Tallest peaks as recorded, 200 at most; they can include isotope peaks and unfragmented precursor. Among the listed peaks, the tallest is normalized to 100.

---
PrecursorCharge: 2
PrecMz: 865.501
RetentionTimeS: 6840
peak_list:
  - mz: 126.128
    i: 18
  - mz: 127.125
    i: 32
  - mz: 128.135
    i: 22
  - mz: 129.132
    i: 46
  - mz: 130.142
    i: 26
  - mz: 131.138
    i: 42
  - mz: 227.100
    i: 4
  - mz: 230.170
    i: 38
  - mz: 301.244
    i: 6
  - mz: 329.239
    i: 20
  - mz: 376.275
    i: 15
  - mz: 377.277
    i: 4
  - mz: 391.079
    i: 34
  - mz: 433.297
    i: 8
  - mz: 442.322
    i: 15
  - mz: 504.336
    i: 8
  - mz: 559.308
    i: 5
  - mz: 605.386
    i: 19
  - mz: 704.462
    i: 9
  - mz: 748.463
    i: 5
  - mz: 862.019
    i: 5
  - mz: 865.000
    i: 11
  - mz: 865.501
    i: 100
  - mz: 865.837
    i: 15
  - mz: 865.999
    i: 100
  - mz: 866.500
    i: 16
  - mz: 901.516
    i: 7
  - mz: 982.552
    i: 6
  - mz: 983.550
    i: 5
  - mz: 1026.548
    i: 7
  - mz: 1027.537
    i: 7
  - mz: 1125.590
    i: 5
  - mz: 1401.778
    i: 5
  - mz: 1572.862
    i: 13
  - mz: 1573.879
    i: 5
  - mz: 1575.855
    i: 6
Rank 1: [+229.1629]-VLYVYDMLAGK[+229.1629]
ID confidence: 0.99
Could also be: nothing close
PTMs: a TMT 6/10/11-plex tag on the N-terminus and a TMT 6/10/11-plex tag on K11
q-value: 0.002
Source protein: U3 small nucleolar RNA-associated protein 18 homolog (Utp18, Q5SSI6)
Protein positions: 315-325
Marked peaks: reporter = 126.128, reporter = 127.125, reporter = 128.135, reporter = 129.132, reporter = 130.142, reporter = 131.138, tag ion = 230.170, a1 = 301.244, b1 = 329.239, y1 = 376.275, y1 iso1 = 377.277, y2 = 433.297, b2 = 442.322, y3 = 504.336, b3 = 605.386, b4 = 704.462, y5 = 748.463, precursor++ = 865.501, precursor++ iso1 = 865.999, precursor++ iso2 = 866.500, b6 = 982.552, b6 iso1 = 983.550, y7 = 1026.548, y10 = 1401.778

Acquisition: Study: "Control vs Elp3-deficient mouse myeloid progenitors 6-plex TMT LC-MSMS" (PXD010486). The sample originates from Mus musculus. The sample: material: bone marrow myeloid progenitor cells (Lineage- Sca1- Kit+); genotypes mixed: control (Elp3 floxed) and Elp3-deficient (Elp3 floxed vav-iCre), 3 each. Protease: trypsin. These spectra were measured on Q Exactive.